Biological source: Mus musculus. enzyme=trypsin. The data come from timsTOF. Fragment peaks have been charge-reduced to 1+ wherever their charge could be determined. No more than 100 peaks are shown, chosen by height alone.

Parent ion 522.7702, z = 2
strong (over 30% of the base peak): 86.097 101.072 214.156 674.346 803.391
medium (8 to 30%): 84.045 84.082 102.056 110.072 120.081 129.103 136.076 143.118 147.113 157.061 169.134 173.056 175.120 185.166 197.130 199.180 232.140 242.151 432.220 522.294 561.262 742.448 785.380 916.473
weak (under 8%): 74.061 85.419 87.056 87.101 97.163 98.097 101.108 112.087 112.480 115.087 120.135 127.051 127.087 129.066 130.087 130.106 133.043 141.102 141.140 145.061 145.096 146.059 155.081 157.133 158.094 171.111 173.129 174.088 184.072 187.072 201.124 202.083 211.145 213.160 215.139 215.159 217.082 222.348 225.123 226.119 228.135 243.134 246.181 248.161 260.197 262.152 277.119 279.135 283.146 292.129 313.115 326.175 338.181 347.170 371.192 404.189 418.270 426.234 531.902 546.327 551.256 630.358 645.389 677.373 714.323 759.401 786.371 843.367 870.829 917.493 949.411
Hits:
#1 (cam)-ALELEQER (75%)
#2 none of these (25%)
Neutral mass: 1043.526 Da
Annotated peaks: imm E-H2O (84.045) | imm L/I (86.097) | imm L/I iso1 (87.101) | a1 (101.072) | imm E (102.056) | imm R-NH3 (112.087) | b1 (129.066) | y1-NH3 (158.094) | y1 (175.120) | a2 (214.156) | LE-CO internal (215.139) | a2 iso1 (215.159) | LE-H2O internal (225.123) | b2 (242.151) | LE internal (243.134) | b3 (371.192) | y3 (432.220) | y4 (561.262) | y5 (674.346) | y6-H2O (785.380) | y6 (803.391) | y7 (916.473)